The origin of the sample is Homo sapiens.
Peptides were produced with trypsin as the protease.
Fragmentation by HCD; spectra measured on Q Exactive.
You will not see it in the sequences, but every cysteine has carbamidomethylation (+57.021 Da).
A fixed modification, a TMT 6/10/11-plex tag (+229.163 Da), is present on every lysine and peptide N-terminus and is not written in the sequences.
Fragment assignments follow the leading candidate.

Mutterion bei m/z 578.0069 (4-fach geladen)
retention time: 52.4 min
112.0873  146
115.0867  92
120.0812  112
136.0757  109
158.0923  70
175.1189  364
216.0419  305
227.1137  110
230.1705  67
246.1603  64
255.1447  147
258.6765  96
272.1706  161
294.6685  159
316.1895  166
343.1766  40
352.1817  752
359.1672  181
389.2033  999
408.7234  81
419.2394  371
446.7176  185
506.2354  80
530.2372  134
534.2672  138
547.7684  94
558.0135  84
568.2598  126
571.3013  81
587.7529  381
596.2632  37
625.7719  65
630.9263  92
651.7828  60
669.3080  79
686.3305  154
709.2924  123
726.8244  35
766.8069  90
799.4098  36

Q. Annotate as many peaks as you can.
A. {"175.1189": "y1", "272.1706": "y2", "419.2394": "y3", "534.2672": "y4", "389.2033": "y6++", "446.7176": "y7++", "568.2598": "y9++", "625.7719": "y10++", "294.6685": "b3++", "352.1817": "b4++", "408.7234": "b5++", "530.2372": "b6++", "587.7529": "b7++", "651.7828": "b8++", "709.2924": "b9++", "766.8069": "b10++", "630.9263": "b13+++", "158.0923": "y1-NH3", "255.1447": "y2-NH3", "571.3013": "b3-NH3", "686.3305": "b4-NH3", "343.1766": "b4-H2O++", "799.4098": "b5-NH3", "359.1672": "internal DSR", "506.2354": "internal SRDF", "112.0873": "immonium R-NH3", "120.0812": "immonium F", "136.0757": "immonium Y", "216.0419": "immonium Y(ph)", "230.1705": "intact tag"}

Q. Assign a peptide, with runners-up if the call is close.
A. SRDDLY(+79.97)DQDDSRDFPR [0.99]

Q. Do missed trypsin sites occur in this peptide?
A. Count: 2. Location: after R2 and R12.

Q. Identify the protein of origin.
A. Lipolysis-stimulated lipoprotein receptor (LSR, Q86X29), residues 530 to 545.